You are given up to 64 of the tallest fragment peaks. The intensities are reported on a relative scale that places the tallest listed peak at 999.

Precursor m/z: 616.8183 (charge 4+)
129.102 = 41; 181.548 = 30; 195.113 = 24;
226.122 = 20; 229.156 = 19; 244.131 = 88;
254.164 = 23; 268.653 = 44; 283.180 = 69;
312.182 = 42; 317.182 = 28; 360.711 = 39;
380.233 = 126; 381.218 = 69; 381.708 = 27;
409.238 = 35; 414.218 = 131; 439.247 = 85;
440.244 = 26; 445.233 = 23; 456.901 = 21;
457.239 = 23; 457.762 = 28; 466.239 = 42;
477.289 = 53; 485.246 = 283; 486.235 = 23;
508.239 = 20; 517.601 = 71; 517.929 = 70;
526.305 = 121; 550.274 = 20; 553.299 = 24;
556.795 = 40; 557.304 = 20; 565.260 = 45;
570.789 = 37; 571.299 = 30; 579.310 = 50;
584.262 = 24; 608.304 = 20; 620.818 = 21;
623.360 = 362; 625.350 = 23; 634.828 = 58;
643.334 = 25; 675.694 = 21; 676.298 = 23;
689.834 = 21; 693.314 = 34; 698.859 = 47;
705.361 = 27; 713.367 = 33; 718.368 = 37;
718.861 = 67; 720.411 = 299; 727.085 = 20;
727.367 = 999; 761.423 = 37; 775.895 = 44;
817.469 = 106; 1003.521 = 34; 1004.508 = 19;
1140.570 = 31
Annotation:
244.131,y2 +PQ
526.305,y5 +PGK
623.360,y6 +P
312.182,y6(2+)
720.411,y7 +P
360.711,y7(2+)
817.469,y8 +P
409.238,y8(2+)
457.762,y9(2+) +P
254.164,b2 +RP
439.247,b4 +QG
268.653,b5(2+) +P
317.182,b6(2+) +P
761.423,b7 +Q
381.218,b7(2+)
445.233,b8(2+) +Q
1003.521,b10 +GG
1140.570,b11 +H
570.789,b11(2+)
634.828,b12(2+) +Q
698.859,b13(2+) +Q
466.239,b13(3+)
727.367,b14(2+) +G
485.246,b14(3+)
775.895,b15(2+) +P
517.601,b15(3+)
226.122,y2-H2O
718.368,b14-H2O(2+)
718.861,b14-NH3(2+)
283.180,int. PGK
380.233,int. PPGK
477.289,int. PPPGK
Proposed sequence: RPQGPPQQGGHQQGPPPPPPGKPQ - 99%
Error: -3.2 ppm
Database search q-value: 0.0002
Protein: Salivary acidic proline-rich phosphoprotein 1/2 (PRH1, P02810)
Protein positions: 124-147
Protein's organism: Homo sapiens
Measured neutral mass: 2463.244 Da
Residues the ladder does not order: R1-P2, Q3-G4, P20-K22, P23-Q24

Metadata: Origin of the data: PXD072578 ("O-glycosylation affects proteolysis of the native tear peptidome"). The sample was taken from Homo sapiens. Experimental condition: material: tear fluid; extract: endogenous peptides (10 kDa filtrate). No enzymatic digestion preceded the measurement of these peptides. Instrument = Orbitrap Eclipse; fragmentation = HCD.